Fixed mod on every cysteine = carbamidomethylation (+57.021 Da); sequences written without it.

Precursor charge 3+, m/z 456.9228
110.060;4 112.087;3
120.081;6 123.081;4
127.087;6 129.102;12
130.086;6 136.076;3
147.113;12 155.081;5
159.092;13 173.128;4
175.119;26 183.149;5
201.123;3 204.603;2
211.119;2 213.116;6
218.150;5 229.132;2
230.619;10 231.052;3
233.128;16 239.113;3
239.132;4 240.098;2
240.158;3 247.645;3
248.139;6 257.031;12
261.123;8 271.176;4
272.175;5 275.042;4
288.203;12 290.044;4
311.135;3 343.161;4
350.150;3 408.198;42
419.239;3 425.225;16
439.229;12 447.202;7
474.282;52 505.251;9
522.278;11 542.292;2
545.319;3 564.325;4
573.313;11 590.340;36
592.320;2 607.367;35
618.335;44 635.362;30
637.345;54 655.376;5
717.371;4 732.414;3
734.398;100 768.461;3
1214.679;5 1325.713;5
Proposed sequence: [Delta:H(2)C(2)]-QNRPIPYWIR
Confidence: probable, 85%
Calculated monoisotopic mass: 1367.7462 Da; Cleavages seen: 8 of 9; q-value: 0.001; Measured neutral mass: 1367.747 Da
Fragment matches: 112.087 (Imm-R-NH3), 127.087 (a1), 136.076 (Imm-Y), 155.081 (b1), 159.092 (Imm-W), 175.119 (y1), 204.603 (b3-NH3(2+)), 213.116 (b3(2+)), 229.132 (y3-NH3(2+)), 233.128 (internal PY-CO), 261.123 (internal PY), 271.176 (y2-NH3), 288.203 (y2), 350.150 (internal YW), 408.198 (b3-NH3), 425.225 (b3), 447.202 (internal PYW), 474.282 (y3), 505.251 (b4-NH3), 522.278 (b4), 607.367 (a5), 618.335 (b5-NH3), 635.362 (b5), 637.345 (y4), 717.371 (y5-NH3), 732.414 (b6), 734.398 (y5), 1214.679 (y9)

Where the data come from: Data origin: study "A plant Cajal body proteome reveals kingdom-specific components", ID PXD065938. Source organism: Nicotiana benthamiana. Sample details: material: leaf; extract: streptavidin-enriched biotinylated proteins; treatment: biotin labelling; method: Q Exactive HF, top7; pooled peak list. Digest: trypsin. These are deconvoluted peaks, so an ion of higher charge, the precursor included, can appear at its 1+ m/z.